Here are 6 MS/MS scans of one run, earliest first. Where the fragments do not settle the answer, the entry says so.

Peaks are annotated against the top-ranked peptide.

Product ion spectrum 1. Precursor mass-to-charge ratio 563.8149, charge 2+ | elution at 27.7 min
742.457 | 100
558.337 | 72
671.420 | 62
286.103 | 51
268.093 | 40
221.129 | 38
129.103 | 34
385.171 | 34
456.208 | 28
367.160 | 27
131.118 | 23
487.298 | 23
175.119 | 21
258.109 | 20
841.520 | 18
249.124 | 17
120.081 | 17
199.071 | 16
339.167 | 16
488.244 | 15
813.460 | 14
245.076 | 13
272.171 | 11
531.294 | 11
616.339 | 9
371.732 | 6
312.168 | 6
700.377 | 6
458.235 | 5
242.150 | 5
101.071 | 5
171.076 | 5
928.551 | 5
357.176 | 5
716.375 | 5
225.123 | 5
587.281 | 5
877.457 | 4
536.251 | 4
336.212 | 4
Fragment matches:
* 175.119 = y1
* 272.171 = y2
* 487.298 = y4
* 558.337 = y5
* 671.420 = y6
* 336.212 = y6²⁺
* 742.457 = y7
* 371.732 = y7²⁺
* 841.520 = y8
* 928.551 = y9
* 199.071 = b2
* 286.103 = b3
* 385.171 = b4
* 456.208 = b5
* 268.093 = b3-H2O
* 367.160 = b4-H2O
* 171.076 = a2
* 258.109 = a3
* 357.176 = a4
Proposed peptide: [Delta:H(2)C(2)]-DGSVAIASKPR 0.85

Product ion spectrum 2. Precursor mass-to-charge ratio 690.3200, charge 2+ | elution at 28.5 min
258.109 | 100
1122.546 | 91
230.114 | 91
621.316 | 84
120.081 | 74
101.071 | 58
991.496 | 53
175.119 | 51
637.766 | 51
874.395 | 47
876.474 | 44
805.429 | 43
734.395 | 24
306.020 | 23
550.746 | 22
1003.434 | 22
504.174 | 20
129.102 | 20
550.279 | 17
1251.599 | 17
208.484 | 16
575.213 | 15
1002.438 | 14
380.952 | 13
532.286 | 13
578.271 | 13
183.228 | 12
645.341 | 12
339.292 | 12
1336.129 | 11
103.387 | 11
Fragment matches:
* 175.119 = y1
* 550.279 = y4
* 621.316 = y5
* 734.395 = y6
* 805.429 = y7
* 876.474 = y8
* 991.496 = y9
* 1122.546 = y10
* 1251.599 = y11
* 258.109 = b2
* 504.174 = b4
* 575.213 = b5
* 101.071 = a1
* 230.114 = a2
Proposed peptide: [Carbamidomethyl]-AEMDAAIASC[Carbamidomethyl]KR 0.55; else AE[Carbamidomethyl]MDAAIASC[Carbamidomethyl]KR 0.30
Too few site-determining ions to place the modification firmly.

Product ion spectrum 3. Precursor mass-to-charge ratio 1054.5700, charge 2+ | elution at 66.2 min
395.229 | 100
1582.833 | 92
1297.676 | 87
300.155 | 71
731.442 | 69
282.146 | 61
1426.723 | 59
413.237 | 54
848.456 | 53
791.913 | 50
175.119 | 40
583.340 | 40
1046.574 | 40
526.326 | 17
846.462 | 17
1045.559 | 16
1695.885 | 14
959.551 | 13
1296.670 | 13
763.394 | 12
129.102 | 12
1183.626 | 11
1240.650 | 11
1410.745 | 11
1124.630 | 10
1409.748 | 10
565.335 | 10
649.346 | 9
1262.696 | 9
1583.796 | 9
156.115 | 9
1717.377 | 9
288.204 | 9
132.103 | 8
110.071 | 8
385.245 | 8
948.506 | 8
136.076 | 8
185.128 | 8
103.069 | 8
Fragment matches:
* 175.119 = y1
* 288.204 = y2
* 731.442 = y7
* 846.462 = y8
* 959.551 = y9
* 1046.574 = y10
* 1183.626 = y11
* 1240.650 = y12
* 1297.676 = y13
* 649.346 = y13²⁺
* 1426.723 = y14
* 763.394 = y15²⁺
* 1582.833 = y16
* 791.913 = y16²⁺
* 1695.885 = y17
* 848.456 = y17²⁺
* 948.506 = y19²⁺
* 300.155 = b3
* 413.237 = b4
* 526.326 = b5
* 583.340 = b6
* 1262.696 = b13
* 282.146 = b3-H2O
* 395.229 = b4-H2O
* 565.335 = b6-H2O
* 185.128 = a2
* 385.245 = a4
* 1045.559 = p-H2O²⁺
* 110.071 = imm. H
Proposed peptide: [Acetyl]-VASLIGVEGGHSIDSSLGVLR 0.90

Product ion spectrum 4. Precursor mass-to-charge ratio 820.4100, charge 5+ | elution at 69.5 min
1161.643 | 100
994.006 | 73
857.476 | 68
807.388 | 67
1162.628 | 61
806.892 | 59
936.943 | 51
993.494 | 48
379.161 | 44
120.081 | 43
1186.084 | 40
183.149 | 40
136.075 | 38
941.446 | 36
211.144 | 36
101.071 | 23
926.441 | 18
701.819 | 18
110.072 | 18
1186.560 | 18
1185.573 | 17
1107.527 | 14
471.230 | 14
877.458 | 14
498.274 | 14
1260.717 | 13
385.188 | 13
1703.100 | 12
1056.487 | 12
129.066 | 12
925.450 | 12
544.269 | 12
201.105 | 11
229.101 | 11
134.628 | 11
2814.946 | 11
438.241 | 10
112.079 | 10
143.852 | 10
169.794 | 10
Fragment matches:
* 941.446 = y8
* 471.230 = y8²⁺
* 701.819 = y12²⁺
* 806.892 = y14²⁺
* 926.441 = b10
* 936.943 = b18²⁺
* 993.494 = b19²⁺
* 1107.527 = b21²⁺
* 1185.573 = b23²⁺
* 438.241 = y4-CH4SO
* 201.105 = b2-H2O
* 385.188 = PMVG internal
* 498.274 = PMVGI internal
* 544.269 = PLFAD internal
* 101.071 = imm. Q
* 110.072 = imm. H
* 120.081 = imm. F
* 136.075 = imm. Y
* 807.388 = y14²⁺ M+1
* 1186.084 = b23²⁺ M+1
Proposed peptide: AFITHGGANGIYEAIYHGIPMVGIPLFADQPDNIAHM[Oxidation]K as its M+3 isotope 0.55

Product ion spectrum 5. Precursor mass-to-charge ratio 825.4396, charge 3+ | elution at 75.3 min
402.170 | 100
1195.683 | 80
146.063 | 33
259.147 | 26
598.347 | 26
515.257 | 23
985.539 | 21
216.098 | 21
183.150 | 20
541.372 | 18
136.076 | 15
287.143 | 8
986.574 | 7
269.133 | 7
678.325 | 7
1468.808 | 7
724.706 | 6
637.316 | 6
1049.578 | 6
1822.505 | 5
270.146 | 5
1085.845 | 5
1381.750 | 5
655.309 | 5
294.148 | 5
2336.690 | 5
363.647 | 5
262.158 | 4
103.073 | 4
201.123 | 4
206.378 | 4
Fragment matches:
* 541.372 = y5
* 985.539 = y9
* 1195.683 = y11
* 598.347 = y11²⁺
* 1468.808 = y14
* 287.143 = b2
* 402.170 = b3
* 515.257 = b4
* 678.325 = b5
* 269.133 = b2-H2O
* 146.063 = a1
* 259.147 = a2
* 201.123 = IS internal
* 216.098 = SQ internal
* 136.076 = imm. Y
Proposed peptide: [Delta:H(2)C(2)]-M[Oxidation]LDLYSQISSVPIGYSHPALLK 0.40

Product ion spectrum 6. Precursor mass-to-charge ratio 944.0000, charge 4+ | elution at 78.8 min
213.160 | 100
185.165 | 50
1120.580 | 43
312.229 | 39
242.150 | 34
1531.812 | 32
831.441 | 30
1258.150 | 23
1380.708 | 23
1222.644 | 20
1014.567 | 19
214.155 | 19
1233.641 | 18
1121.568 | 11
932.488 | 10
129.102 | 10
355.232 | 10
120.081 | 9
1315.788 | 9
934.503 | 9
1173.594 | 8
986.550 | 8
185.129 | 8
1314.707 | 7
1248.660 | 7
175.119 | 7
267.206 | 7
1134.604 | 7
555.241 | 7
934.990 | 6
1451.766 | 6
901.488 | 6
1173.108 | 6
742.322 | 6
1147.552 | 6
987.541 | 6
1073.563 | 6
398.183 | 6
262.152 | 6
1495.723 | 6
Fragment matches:
* 175.119 = y1
* 262.152 = y2
* 831.441 = y8
* 932.488 = y9
* 1120.580 = y11
* 1233.641 = y12
* 1380.708 = y13
* 1173.108 = y22²⁺
* 1222.644 = y23²⁺
* 1258.150 = y24²⁺
* 1314.707 = y25²⁺
* 213.160 = b2
* 312.229 = b3
* 185.165 = a2
* 185.129 = IA internal
* 120.081 = imm. F
Proposed peptide: VLVIGMGNSGTDIAVEASHLAEKVFLSTTGGGWVISR as its M+1 isotope 0.75; else VLVIGMGN[Deamidated]SGTDIAVEASHLAEKVFLSTTGGGWVISR 0.15
A deamidated peptide is hard to tell from a heavier isotope of the unmodified one.

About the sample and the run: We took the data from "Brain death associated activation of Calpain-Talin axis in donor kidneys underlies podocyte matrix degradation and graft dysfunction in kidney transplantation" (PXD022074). The material is from Homo sapiens. Biopsies homogenised in RIPA with inhibitors; pools of five per outcome separated by SDS-PAGE, lanes cut into horizontal slices, in-gel reduction, alkylation and trypsin digestion; nano-UHPLC-MS/MS on Q Exactive HF, label-free. Recorded for this sample: run type: fraction series; material: kidney cortex biopsy, pooled; fraction: gel slice 13. Proteins were subjected to digestion with trypsin. Instrument used: Q Exactive HF.